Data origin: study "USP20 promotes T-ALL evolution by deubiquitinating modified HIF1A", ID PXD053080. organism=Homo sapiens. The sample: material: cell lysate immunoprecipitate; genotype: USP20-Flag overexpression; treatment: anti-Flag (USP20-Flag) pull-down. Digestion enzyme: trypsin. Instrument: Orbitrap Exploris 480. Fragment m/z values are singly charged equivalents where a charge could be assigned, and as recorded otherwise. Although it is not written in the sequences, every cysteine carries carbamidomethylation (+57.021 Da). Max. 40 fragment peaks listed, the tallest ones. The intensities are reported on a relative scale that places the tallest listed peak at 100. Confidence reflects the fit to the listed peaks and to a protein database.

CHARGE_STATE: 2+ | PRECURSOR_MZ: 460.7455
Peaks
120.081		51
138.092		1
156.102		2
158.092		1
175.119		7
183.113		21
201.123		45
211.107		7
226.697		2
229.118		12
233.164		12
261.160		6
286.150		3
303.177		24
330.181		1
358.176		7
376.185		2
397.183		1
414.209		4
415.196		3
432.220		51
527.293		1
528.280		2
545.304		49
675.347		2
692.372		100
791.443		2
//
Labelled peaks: 175.119 -> y1 +R, 303.177 -> y2 +Q, 432.220 -> y3 +E, 545.304 -> y4 +L, 692.372 -> y5 +F, 791.443 -> y6 +V, 229.118 -> b2 +EV, 376.185 -> b3 +F, 158.092 -> y1-NH3, 286.150 -> y2-NH3, 414.209 -> y3-H2O, 415.196 -> y3-NH3, 527.293 -> y4-H2O, 528.280 -> y4-NH3, 675.347 -> y5-NH3, 211.107 -> b2-H2O, 358.176 -> b3-H2O, 201.123 -> a2, 233.164 -> internal FL-CO, 261.160 -> internal FL, 120.081 -> imm. F
Sequence: EVFLEQR
Estimated confidence: 99%
Modifications: none | Calculated monoisotopic mass: 919.4763 Da | Precursor mass error: +0.1 ppm | Matched intensity: 93% | Cleavages seen: 6 of 6 | From protein: Ubiquitin carboxyl-terminal hydrolase 20 (USP20, Q9Y2K6) | Protein positions: 89-95 | Measured neutral mass: 919.476 Da | Residues the ladder does not order: none